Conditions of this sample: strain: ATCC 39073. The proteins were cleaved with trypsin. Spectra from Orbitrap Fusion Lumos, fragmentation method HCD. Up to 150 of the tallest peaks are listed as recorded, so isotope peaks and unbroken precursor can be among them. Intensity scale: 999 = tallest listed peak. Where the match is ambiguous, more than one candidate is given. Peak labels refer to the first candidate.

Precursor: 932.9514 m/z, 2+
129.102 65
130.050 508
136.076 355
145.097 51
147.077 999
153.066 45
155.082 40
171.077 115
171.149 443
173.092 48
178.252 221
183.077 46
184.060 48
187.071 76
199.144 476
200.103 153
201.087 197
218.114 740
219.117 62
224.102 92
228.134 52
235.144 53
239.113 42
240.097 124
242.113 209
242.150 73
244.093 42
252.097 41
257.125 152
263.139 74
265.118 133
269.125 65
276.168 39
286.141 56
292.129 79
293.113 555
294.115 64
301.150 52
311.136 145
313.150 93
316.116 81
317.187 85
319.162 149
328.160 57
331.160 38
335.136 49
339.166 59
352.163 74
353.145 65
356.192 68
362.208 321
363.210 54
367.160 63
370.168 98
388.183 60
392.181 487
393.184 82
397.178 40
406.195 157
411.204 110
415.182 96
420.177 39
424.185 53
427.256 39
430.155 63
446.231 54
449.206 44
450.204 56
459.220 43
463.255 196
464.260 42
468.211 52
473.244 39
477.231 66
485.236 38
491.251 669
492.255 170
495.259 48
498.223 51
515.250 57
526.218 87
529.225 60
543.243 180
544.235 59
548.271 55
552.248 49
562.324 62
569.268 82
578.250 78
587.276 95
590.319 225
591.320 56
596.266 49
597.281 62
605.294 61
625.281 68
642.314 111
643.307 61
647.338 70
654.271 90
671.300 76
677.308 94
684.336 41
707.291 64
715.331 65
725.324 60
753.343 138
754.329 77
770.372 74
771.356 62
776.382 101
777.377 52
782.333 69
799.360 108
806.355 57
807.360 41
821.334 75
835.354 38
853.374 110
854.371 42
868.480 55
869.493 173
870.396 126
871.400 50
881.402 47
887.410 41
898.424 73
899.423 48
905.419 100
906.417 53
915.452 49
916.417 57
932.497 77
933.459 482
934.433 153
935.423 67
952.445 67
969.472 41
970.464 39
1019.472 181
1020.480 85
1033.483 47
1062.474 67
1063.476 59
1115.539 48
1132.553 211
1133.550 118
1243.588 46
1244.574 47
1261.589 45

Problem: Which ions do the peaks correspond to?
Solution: 147.077 [y(1) +Q]; 218.114 [y(2) +A]; 319.162 [y(3) +T]; 406.195 [y(4) +S]; 477.231 [y(5) +A]; 605.294 [y(6) +Q]; 199.144 [b(2) +VV]; 362.208 [b(3) +Y]; 491.251 [b(4) +E]; 590.319 [b(5) +V]; 647.338 [b(6) +G]; 776.382 [b(7) +E]; 905.419 [b(8) +E]; 1019.472 [b(9) +N]; 1132.553 [b(10) +L]; 130.050 [y(1)-NH3]; 200.103 [y(2)-H2O]; 201.087 [y(2)-NH3]; 301.150 [y(3)-H2O]; 388.183 [y(4)-H2O]; 459.220 [y(5)-H2O]; 587.276 [y(6)-H2O]; 715.331 [y(7)-H2O]; 473.244 [b(4)-H2O]; 887.410 [b(8)-H2O]; 1243.588 [b(11)-NH3]; 171.149 [a(2)]; 463.255 [a(4)]; 562.324 [a(5)]; 145.097 [internal TA-CO]; 155.082 [internal TA-H2O]; 173.092 [internal TA]; 187.071 [internal GE]; 228.134 [internal NL]; 235.144 [internal VY-CO]; 242.150 [internal LQ]; 244.093 [internal EN]; 257.125 [internal QQ]; 263.139 [internal VY]; 265.118 [internal YE-CO]; 286.141 [internal EVG]; 293.113 [internal YE]; 316.116 [internal GEE]; 328.160 [internal QQA]; 331.160 [internal ASTA]; 356.192 [internal NLQ]; 392.181 [internal VYE]; 415.182 [internal EVGE]; 430.155 [internal GEEN]; 449.206 [internal YEVG]; 485.236 [internal ENLQ]; 136.076 [Imm-Y]; 219.117 [y(2) isotope]; 294.115 [internal YE isotope]; 363.210 [b(3) isotope]; 393.184 [internal VYE isotope]; 464.260 [a(4) isotope]; 492.255 [b(4) isotope]; 591.320 [b(5) isotope]; 906.417 [b(8) isotope]; 1020.480 [b(9) isotope]; 1133.550 [b(10) isotope]

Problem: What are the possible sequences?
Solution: VVYEVGEENLQQASTAQ (99%)